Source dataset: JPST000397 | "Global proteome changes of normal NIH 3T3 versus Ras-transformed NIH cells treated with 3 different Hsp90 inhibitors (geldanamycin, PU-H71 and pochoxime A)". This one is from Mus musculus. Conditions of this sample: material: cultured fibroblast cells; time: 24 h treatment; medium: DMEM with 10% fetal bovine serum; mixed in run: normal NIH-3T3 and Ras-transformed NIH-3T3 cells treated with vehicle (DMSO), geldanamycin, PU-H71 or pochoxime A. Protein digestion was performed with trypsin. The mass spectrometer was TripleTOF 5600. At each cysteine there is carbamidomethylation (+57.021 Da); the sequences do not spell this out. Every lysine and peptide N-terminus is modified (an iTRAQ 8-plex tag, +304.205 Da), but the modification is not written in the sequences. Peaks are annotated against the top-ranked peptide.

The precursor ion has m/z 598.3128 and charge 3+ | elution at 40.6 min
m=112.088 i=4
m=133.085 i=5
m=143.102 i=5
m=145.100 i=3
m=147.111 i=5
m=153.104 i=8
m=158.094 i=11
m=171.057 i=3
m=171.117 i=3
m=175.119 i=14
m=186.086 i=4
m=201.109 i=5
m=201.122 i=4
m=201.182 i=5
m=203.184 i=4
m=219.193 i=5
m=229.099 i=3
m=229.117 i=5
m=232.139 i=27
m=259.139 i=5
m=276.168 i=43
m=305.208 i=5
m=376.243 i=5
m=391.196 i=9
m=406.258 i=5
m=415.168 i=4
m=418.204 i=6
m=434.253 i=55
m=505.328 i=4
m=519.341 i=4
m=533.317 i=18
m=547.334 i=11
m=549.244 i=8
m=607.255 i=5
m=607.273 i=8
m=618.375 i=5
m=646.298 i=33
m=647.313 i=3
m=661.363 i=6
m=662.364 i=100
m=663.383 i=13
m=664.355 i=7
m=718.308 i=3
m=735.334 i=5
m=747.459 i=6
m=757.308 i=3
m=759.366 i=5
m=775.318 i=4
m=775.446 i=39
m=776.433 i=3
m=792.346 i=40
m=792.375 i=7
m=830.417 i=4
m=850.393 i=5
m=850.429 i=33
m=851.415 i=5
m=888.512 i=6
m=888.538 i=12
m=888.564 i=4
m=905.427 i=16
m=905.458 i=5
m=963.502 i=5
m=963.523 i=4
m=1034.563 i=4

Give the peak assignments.
y1 +R at 175.12, y2 +G at 232.14, y4 +AD at 418.20, y5 +M at 549.24, y6 +P at 646.30, y8 +AL at 830.42, b1 +E at 434.25, b2 +V at 533.32, b3 +M at 664.36, b5 +AD at 850.43, b6 +L at 963.50, b7 +A at 1034.56, y1-NH3 at 158.09, a1 at 406.26, a2 at 505.33, imm R-NH3 at 112.09

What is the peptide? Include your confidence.
EVMADLALPMADGR
Probability correct: 0.99
Probable co-eluting peptide: EIDLLLGQTDDTR (3+, m/z 598.32): y2 at 276.17, y3 at 391.20, b3 at 662.36, b4 at 775.45, y7 at 792.35, b5 at 888.54, y8 at 905.43